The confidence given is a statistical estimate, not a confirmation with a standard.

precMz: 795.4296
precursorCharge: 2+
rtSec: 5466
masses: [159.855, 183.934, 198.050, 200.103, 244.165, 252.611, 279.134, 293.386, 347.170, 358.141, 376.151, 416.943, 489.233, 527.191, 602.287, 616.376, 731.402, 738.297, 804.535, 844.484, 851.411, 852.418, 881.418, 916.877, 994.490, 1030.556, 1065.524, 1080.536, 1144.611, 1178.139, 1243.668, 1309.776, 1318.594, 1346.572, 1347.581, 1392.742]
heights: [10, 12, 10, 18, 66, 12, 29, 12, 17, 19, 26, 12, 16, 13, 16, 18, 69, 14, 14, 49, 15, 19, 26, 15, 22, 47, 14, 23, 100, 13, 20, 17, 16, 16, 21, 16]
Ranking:
#1 AQFVNWIDSIIQR | 99%
Mods: none; Formula: C73H112N20O20; Error: +5.3 ppm; Matched intensity: 40%; Bonds covered: 7 of 12; Protein: Neutrophil elastase (ELANE, P08246); Residues: 236-248; Specificity: one end was not made by the enzyme; Residues whose order the peaks leave open: A1-Q2, S9-R13
Fragment assignments: {"1144.611": "y9", "731.402": "y6", "844.484": "y7", "1030.556": "y8", "1243.668": "y10", "616.376": "y5", "200.103": "b2", "347.170": "b3"}

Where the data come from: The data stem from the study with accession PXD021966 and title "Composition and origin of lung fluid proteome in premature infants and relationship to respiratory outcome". Organism of origin: Homo sapiens. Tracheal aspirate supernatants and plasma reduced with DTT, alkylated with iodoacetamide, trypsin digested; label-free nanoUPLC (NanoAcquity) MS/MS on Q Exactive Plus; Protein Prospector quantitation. Conditions of this sample: material: tracheal aspirate; clinical group: intubated premature infant with lung injury. Protein digestion was performed with trypsin. The data were collected using HCD fragmentation.